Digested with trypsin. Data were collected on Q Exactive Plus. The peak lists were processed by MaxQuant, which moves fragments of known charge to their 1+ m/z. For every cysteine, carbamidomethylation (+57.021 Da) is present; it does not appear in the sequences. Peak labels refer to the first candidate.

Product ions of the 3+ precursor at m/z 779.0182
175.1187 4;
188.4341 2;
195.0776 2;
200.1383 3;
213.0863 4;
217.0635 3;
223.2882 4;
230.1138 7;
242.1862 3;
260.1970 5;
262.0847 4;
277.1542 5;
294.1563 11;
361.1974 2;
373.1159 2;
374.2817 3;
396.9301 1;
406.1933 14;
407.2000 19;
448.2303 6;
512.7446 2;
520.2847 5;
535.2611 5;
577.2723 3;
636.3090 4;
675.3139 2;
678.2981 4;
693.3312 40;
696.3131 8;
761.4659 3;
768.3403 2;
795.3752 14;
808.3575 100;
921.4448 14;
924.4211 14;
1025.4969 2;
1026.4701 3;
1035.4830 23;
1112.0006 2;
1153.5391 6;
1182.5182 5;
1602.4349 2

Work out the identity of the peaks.
y7 808.3575
y6 693.3312
y9 1035.4830
b8 924.4211
y8 921.4448
b7 795.3752
b3 294.1563
b6 696.3131
int TQ 230.1138
y3 448.2303
y4 535.2611
y10 1182.5182
y5 636.3090
int M[Oxidation]N 262.0847
y1 175.1187
b6-H2O 678.2981
b10++ 577.2723
y2 361.1974
y6-H2O 675.3139

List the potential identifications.
GVHWDTVETQM[Oxidation]NIDGTSSWR (confident)

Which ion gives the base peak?
The ion y7 accounts for m/z 808.3575: the last 7 residues (DGTSSWR), charge 1+.